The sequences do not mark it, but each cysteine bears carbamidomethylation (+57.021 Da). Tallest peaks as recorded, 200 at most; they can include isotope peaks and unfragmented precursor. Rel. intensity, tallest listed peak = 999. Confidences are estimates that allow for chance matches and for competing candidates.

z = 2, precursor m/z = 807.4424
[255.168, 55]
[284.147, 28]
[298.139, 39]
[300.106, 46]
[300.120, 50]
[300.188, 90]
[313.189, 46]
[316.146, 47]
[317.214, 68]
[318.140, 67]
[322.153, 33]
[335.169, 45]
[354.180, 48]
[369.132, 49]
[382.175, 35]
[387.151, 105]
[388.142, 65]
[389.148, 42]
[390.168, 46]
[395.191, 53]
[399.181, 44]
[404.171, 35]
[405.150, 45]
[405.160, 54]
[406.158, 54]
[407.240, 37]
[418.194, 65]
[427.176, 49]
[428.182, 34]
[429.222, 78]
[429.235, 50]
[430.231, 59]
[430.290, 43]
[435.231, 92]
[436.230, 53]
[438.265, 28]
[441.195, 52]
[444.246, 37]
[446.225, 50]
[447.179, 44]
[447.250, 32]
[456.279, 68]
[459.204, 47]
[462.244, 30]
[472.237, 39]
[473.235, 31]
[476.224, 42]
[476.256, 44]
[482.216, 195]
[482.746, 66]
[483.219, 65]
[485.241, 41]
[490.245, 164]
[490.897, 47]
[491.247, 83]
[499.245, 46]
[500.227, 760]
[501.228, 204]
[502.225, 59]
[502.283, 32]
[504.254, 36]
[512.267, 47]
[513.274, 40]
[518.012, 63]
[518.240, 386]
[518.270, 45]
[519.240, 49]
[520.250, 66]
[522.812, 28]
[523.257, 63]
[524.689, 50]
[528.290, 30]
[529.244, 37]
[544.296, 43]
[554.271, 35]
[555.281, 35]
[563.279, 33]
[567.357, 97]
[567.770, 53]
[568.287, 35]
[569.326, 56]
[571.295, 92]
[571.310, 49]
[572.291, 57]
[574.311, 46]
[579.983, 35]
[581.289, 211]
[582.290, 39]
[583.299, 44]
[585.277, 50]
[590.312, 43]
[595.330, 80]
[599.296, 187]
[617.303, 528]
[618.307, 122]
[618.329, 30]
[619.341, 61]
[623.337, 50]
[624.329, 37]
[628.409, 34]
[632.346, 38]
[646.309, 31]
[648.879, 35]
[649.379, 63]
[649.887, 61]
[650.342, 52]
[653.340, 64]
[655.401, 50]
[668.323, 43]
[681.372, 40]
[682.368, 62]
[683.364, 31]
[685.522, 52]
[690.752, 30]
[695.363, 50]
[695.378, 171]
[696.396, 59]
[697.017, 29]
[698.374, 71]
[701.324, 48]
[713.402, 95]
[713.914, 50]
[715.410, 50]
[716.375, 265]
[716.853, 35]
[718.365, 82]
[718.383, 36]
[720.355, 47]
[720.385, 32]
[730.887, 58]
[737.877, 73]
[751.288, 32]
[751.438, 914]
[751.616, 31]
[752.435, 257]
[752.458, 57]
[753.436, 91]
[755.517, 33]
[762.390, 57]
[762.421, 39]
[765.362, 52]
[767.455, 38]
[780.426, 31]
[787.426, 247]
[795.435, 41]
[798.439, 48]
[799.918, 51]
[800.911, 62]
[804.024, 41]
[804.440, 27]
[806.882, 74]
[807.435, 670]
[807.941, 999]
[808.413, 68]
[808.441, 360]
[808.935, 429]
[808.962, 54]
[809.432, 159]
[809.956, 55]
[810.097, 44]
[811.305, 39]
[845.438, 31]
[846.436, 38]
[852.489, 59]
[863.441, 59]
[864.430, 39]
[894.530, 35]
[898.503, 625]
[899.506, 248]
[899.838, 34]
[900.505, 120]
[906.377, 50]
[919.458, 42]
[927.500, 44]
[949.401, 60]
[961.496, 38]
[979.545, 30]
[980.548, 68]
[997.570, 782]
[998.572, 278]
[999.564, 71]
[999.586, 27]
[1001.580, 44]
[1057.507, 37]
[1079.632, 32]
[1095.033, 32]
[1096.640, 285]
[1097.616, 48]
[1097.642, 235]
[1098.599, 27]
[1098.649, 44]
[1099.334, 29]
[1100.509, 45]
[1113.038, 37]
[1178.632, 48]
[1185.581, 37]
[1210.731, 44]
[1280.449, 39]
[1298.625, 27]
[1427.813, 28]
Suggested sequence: TSQ[Deamidated]SLVVFPSHLLGK
Conf.: near certain
Not ruled out: none in contention
Mods: deamidation on Q3 | Error: -7.6 ppm | Share of listed intensity explained: 53% | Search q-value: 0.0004 | Measured neutral mass: 1612.870 Da
What each peak is:
300.188	y3-17
317.214	y3
387.151	b4-18
405.160	b4
435.231	PSHL internal
436.230	PSHL internal 13C
490.245	a5
491.247	a5 13C
500.227	b5-18
501.228	b5-18 13C
518.240	b5
519.240	b5 13C
567.357	y5
599.296	b6-18
617.303	b6
618.307	b6 13C
648.879	y12^2+
713.402	y13^2+
716.375	b7
751.438	y7
752.435	y7 13C
753.436	y7 13C2
798.439	prec-18^2+
807.435	prec^2+
807.941	prec^2+ 13C
808.441	prec^2+ 13C2
845.438	b8-18
863.441	b8
898.503	y8
899.506	y8 13C
900.505	y8 13C2
980.548	y9-17
997.570	y9
998.572	y9 13C
1096.640	y10
1097.642	y10 13C
1098.649	y10 13C2

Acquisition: The sample: organism: Macaca fascicularis; material: sperm. The protease used was trypsin. The mass spectrometer was timsTOF Pro.